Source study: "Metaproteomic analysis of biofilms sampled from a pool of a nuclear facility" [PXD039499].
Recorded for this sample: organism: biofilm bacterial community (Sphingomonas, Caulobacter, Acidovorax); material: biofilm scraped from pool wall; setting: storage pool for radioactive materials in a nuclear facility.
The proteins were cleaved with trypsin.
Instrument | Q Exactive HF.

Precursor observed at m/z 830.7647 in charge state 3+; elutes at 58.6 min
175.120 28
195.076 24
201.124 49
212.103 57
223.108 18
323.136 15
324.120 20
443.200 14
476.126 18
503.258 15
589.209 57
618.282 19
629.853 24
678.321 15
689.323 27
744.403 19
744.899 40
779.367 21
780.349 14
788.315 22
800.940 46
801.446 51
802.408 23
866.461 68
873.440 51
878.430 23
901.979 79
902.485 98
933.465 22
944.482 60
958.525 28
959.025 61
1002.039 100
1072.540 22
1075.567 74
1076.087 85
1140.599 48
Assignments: 175.120 (y1 +R), 629.853 (y11(2+)), 744.403 (y13(2+) +TQ), 800.940 (y14(2+) +L), 866.461 (y15(2+) +M), 901.979 (y16(2+) +A), 958.525 (y17(2+) +L), 1002.039 (y18(2+) +S), 1075.567 (y19(2+) +F), 212.103 (b2 +NP), 195.076 (b2-NH3), 323.136 (b3-H2O), 324.120 (b3-NH3), 801.446 (y14(2+) 13C), 902.485 (y16(2+) 13C), 959.025 (y17(2+) 13C)
Putative IDs: {"NPEFSLAMLTQPYSDVLGRPVR": "90%"}
Chemical formula: C111H176N30O33S; Matched intensity: 54%; Bonds covered: 10 of 21; Neutral mass: 2489.272 Da; Order taken from the database: N1-P2, T10-Q11, P12-V21